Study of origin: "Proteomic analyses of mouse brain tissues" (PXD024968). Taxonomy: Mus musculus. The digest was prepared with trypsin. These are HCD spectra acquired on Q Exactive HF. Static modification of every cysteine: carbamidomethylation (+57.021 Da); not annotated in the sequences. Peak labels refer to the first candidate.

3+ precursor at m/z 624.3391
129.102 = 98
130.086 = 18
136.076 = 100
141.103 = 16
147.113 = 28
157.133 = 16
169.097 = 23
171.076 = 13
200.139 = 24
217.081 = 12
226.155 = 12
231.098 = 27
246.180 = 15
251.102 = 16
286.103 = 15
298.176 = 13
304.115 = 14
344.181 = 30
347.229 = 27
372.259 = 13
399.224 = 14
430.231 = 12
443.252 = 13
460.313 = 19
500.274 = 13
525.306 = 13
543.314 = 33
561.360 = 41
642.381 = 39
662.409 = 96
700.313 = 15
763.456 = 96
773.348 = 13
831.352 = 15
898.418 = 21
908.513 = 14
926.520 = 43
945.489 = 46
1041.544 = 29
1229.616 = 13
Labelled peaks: 136.076: imm. Y | 129.102: y1-H2O | 763.456: y7 | 662.409: y6 | 945.489: b9 | 926.520: y8 | 561.360: y5 | 642.381: b6 | 543.314: b5 | 344.181: int(TEI) | 1041.544: y9 | 147.113: y1 | 231.098: int(TE) | 347.229: y3 | 200.139: b2 | 460.313: y4 | 130.086: y1-NH3 | 286.103: int(STD-H2O) | 246.180: y2 | 908.513: y8-H2O | 304.115: int(STD) | 525.306: b5-H2O | 1229.616: y11 | 443.252: int(TEIV) | 217.081: int(TD) | 430.231: b4
Sequences that fit: {"AKTEIVSTDYTTTLTVK": "99%"}
PTMs: none
Chemical formula: C82H139N19O30
Calculated mass: 1869.9935 Da
Precursor error: +1.0 ppm
Matched intensity: 81%
Bond coverage: 13 of 16
Order not fixed by the main ion series: A1-K2, T3-E4, S7-T8